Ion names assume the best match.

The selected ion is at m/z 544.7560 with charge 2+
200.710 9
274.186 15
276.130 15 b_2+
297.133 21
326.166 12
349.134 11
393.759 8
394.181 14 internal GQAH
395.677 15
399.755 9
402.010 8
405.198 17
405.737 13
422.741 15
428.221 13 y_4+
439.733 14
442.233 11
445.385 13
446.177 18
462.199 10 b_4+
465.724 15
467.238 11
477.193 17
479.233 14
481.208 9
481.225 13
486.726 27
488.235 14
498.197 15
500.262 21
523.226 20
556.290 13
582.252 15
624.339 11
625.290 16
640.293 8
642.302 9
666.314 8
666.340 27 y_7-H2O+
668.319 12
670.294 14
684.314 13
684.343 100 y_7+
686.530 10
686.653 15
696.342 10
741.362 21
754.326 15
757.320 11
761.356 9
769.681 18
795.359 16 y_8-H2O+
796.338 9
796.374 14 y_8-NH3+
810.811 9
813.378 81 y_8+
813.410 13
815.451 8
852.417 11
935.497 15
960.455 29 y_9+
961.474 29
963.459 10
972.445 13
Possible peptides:
1. [Carbamidomethyl]-AFEGQAHSGK, medium, 75%
Measured neutral mass: 1087.497 Da

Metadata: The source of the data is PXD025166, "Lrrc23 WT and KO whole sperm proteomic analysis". Organism of origin: Mus musculus. The sample: material: sperm; genotype: wild type; extract: urea lysate, trypsin digest. The digestion used trypsin. Run on timsTOF Pro.